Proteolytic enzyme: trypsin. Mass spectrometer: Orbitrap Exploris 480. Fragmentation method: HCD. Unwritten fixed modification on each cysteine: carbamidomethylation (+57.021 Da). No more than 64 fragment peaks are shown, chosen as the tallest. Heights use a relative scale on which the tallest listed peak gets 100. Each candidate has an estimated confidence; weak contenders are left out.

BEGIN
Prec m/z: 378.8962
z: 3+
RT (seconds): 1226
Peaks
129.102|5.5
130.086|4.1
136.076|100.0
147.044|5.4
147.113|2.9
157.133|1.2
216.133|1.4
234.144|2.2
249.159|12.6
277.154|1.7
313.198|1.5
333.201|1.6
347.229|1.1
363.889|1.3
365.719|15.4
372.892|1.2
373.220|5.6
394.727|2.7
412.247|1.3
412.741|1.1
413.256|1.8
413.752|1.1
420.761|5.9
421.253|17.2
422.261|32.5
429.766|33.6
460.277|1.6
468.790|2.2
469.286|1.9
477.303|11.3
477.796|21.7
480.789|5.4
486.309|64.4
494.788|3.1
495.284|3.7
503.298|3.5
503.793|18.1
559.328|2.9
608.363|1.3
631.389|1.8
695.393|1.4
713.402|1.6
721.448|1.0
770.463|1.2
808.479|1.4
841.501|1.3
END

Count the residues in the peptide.
It has 9 residues.

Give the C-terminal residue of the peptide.
Lysine, symbol K.

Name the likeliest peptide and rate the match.
YLARQRLSK
How sure: 0.99

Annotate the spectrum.
Y immonium (136.076); y8²⁺ (486.309); y7²⁺ (429.766); y8-NH3²⁺ (477.796); y7-NH3²⁺ (421.253); a2 (249.159); y8-H2O²⁺ (477.303); y7-H2O²⁺ (420.761); parent-NH3³⁺ (373.220); y1-H2O (129.102); y1-NH3 (130.086); b8²⁺ (494.788); y1 (147.113); b6²⁺ (394.727); y2 (234.144); int LARQ (469.286); y5 (631.389); b2 (277.154); y2-H2O (216.133); y7-NH3 (841.501); y6-NH3 (770.463); parent-H2O³⁺ (372.892); y3 (347.229)

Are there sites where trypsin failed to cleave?
Count: 2. Location: after R4 and R6.

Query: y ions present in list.
y1, y2, y3, y5, y7 and y8.

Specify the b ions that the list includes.
b2, b6 and b8.